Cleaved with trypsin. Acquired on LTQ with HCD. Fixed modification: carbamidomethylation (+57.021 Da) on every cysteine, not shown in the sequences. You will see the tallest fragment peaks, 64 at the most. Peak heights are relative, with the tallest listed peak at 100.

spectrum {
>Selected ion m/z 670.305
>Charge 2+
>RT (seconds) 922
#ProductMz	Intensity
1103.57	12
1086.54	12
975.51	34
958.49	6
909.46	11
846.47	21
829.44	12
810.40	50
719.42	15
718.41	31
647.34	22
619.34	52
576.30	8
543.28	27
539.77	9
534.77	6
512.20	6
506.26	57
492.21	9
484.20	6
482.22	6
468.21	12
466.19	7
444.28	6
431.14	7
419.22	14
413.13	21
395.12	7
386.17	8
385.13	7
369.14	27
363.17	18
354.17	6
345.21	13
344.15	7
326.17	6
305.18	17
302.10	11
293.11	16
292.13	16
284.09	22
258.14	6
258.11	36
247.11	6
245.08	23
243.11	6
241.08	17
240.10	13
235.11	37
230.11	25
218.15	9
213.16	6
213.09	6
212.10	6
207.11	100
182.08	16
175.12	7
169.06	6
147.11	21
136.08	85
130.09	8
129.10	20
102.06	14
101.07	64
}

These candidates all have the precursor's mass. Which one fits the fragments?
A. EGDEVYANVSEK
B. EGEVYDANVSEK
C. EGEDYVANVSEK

Candidate A.

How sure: 99%
Peak labels:
  102.06 a(1)
  129.10 y(1)-H2O
  130.09 y(1)-NH3
  136.08 immonium Y
  147.11 y(1)
  169.06 b(2)-H2O
  258.14 y(2)-H2O
  284.09 b(3)-H2O
  302.10 b(3)
  413.13 b(4)-H2O
  431.14 b(4)
  512.20 b(5)-H2O
  576.30 y(5)
  647.34 y(6)
  810.40 y(7)
  909.46 y(8)
Probably co-isolated: AYQEQVLSNSAK [z=2] - y(2) 218.15, b(2) 235.11, y(3) 305.18, y(4) 419.22, b(4) 492.21, y(5) 506.26, y(6) 619.34, y(7) 718.41, y(8) 846.47, y(9) 975.51, y(10) 1103.57